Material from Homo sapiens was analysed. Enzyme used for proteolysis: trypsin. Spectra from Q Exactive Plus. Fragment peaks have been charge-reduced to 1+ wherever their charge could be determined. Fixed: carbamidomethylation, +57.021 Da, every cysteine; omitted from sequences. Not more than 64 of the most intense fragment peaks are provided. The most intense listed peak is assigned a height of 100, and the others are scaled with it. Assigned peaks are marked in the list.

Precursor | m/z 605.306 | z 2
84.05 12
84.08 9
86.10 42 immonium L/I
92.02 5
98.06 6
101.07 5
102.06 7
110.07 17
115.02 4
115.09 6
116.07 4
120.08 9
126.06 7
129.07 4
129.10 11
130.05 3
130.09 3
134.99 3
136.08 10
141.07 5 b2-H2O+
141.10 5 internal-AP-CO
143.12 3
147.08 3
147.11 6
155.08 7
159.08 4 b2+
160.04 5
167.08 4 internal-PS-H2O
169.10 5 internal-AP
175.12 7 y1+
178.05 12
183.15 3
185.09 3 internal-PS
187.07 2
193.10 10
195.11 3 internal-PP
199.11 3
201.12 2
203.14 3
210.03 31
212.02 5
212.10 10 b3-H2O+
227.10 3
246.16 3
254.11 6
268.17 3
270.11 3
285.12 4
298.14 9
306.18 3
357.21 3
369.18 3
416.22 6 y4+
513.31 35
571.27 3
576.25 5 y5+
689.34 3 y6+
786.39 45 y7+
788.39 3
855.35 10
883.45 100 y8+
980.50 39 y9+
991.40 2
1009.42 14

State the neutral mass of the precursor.
With 1.00728 as the proton mass, (m/z − 1.00728) × 2 = 1208.597 Da.

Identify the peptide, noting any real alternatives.
#1 ASAPPPLCPSGR - 99%